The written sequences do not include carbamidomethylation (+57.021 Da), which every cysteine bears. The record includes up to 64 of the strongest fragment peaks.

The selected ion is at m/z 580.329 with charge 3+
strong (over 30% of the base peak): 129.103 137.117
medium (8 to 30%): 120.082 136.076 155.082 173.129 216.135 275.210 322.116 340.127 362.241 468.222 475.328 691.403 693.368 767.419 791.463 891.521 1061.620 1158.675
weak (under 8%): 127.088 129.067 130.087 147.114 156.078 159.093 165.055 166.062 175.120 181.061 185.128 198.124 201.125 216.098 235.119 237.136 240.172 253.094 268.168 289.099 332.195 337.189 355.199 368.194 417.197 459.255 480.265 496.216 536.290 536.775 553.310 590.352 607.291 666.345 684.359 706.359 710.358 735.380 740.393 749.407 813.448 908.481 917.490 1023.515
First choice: IKSDHPGISITDLSKK [high]
Mods: none
Explained intensity: 53%
Backbone bonds with an ion: 12 of 15
Protein match: FACT complex subunit SSRP1 (SSRP1, Q08945)
Location: 565-580
Protein's organism: Homo sapiens
Precursor neutral mass: 1737.965 Da
Stretches of unproven order: S3-H5, S9-I10
Explained peaks: 147.114 [y1], 275.210 [y2], 362.241 [y3], 475.328 [y4], 590.352 [y5], 691.403 [y6], 891.521 [y8], 1061.620 [y10], 1158.675 [y11], 749.407 [y14(2+)], 813.448 [y15(2+)], 735.380 [b7], 368.194 [b7(2+)], 129.103 [y1-18], 130.087 [y1-17], 740.393 [y14-18(2+)], 917.490 [b9-18], 268.168 [int. PGI], 322.116 [int. SDH-18], 340.127 [int. SDH], 355.199 [int. PGIS], 417.197 [int. SITD], 468.222 [int. KSDH]

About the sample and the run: Source species: Homo sapiens. The digestion used trypsin. How were the ions fragmented? By HCD.